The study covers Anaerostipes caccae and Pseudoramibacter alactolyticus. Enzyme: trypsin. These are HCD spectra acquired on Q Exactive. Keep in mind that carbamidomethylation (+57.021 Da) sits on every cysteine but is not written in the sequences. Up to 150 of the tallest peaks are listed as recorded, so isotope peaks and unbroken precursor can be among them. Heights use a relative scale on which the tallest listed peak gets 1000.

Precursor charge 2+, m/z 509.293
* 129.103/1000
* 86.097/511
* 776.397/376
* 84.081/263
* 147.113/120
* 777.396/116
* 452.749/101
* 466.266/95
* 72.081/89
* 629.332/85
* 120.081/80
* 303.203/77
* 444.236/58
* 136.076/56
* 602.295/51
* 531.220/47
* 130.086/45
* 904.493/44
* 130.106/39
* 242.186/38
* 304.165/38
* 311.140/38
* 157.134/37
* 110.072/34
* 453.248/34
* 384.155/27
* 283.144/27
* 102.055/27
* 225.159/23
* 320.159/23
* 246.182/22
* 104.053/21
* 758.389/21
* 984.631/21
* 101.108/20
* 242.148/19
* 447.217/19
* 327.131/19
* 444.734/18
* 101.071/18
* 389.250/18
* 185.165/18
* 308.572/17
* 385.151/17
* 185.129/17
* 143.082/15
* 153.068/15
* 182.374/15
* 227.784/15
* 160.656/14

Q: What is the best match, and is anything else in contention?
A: IKFYYGVK [99%]

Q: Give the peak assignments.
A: 72.081 = imm(V) | 84.081 = imm(K-NH3) | 86.097 = imm(L/I) | 101.108 = imm(K) | 120.081 = imm(F) | 129.103 = y1-H2O+ | 130.086 = y1-NH3+ | 130.106 = y1-H2O+ iso1 | 136.076 = imm(Y) | 147.113 = y1+ | 225.159 = b2-NH3+ | 242.186 = b2+ | 246.182 = y2+ | 283.144 = internal FY-CO | 303.203 = y3+ | 311.140 = internal FY | 320.159 = internal YGV | 384.155 = internal YYG | 389.250 = b3+ | 444.236 = y7-NH3++ | 444.734 = y7-NH3++ iso1 | 452.749 = y7++ | 453.248 = y7++ iso1 | 466.266 = y4+ | 531.220 = internal FYYG | 602.295 = internal KFYY | 629.332 = y5+ | 776.397 = y6+ | 777.396 = y6+ iso1 | 904.493 = y7+

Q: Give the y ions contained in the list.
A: y1, y2, y3, y4, y5, y6 and y7.